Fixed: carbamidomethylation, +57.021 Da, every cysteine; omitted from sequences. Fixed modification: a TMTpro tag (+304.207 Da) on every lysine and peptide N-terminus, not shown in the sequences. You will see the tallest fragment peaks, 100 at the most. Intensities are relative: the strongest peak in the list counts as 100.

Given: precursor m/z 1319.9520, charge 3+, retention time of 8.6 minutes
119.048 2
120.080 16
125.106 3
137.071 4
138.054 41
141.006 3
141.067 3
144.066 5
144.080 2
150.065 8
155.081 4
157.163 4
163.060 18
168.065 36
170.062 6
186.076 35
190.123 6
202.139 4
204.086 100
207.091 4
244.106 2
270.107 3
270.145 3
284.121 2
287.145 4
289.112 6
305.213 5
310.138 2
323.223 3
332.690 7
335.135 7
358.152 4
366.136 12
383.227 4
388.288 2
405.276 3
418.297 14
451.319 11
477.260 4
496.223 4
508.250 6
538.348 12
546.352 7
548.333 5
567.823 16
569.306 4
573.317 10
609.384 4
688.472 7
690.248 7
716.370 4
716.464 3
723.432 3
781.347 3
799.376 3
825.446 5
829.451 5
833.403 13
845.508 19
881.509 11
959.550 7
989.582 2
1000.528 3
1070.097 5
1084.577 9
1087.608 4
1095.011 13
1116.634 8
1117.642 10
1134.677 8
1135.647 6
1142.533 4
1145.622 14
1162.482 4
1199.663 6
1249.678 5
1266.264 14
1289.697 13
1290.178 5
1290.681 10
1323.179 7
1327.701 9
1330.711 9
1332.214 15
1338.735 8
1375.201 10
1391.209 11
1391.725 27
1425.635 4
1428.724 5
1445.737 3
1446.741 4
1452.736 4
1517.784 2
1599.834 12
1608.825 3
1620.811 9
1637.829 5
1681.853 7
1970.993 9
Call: LQGLENWGQDPGVSAN(+1378.48)ASK [90%]
Modified residues: an N-glycan of composition HexNAc2Hex6 on N16
Formula: C152[13C]14H267N29[15N]4O76
Precursor mass error: -1.3 ppm
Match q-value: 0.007
Source protein: Pre-B-cell leukemia transcription factor-interacting protein 1 (PBXIP1, Q96AQ6)
Position in protein: 440-458
Species: Homo sapiens
Assignments: 138.05: oxonium HexNAc fragment, 144.07: oxonium HexNAc fragment, 155.08: PG internal, 168.07: oxonium HexNAc-2H2O, 186.08: oxonium HexNAc-H2O, 204.09: oxonium HexNAc, 270.11: DPG internal, 305.21: intact tag, 358.15: NWG internal, 366.14: oxonium HexHexNAc, 418.30: b1, 451.32: y1, 538.35: y2, 546.35: b2, 567.82: y9^2, 609.38: y3, 688.47: a4, 716.46: b4, 723.43: y4, 845.51: b5, 881.51: y6, 959.55: b6, 1116.63: y9-H2O, 1117.64: y9-H2O+i, 1145.62: b7, 1249.68: y10, 1290.18: Y0^2, 1290.68: Y0^2+i, 1330.71: b9, 1391.73: Y1^2, 1428.72: b10-NH3, 1445.74: b10, 1446.74: b10+i, 1599.83: b12, 1620.81: y13, 1681.85: b13-NH3, 1970.99: b16

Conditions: The sample derives from Homo sapiens. The enzyme used for digestion was trypsin. Instrument: Orbitrap Astral (fragmentation by HCD).